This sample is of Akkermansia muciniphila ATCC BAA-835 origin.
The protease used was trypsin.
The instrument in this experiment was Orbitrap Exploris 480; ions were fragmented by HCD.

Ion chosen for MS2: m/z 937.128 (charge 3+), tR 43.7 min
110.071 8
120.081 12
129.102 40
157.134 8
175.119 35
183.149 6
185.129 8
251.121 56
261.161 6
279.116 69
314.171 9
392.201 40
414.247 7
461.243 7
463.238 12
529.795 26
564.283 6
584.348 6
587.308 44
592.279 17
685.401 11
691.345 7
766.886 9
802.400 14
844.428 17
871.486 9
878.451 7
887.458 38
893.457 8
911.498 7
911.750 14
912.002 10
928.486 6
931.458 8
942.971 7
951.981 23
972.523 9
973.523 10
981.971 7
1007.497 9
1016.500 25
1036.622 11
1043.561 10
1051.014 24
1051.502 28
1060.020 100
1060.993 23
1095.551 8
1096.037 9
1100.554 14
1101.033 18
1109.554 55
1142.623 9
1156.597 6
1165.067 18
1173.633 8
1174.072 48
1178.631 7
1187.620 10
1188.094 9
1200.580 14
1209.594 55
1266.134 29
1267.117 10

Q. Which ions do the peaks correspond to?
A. y1 +R = 175.119; y9^2+ = 529.795; y10^2+ +D = 587.308; y13^2+ +LMD = 766.886; y14^2+ +A = 802.400; y16^2+ +GL = 887.458; y17^2+ +E = 951.981; y18^2+ +E = 1016.500; y19^2+ +S = 1060.020; y20^2+ +V = 1109.554; y21^2+ +E = 1174.072; y22^2+ +A = 1209.594; y23^2+ +L = 1266.134; y23^3+ = 844.428; b2 +MF = 279.116; b3 +L = 392.201; b4 +A = 463.238; b5 +E = 592.279; b6 +V = 691.345; y16-18^2+ = 878.451; y17-18^2+ = 942.971; y18-18^2+ = 1007.497; y19-18^2+ = 1051.014; y19-17^2+ = 1051.502; y20-18^2+ = 1100.554; y20-17^2+ = 1101.033; y21-18^2+ = 1165.067; y22-18^2+ = 1200.580; a2 = 251.121; a5 = 564.283; precursor-17^3+ = 931.458; int(LA-28) = 157.134; int(LA) = 185.129; int(FL) = 261.161; int(LAE) = 314.171; int(FLAE) = 461.243; imm. F = 120.081

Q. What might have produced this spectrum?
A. MFLAEVSEEGLALMDDQTAREAARR
P(correct): 0.99
Other possibilities: n/a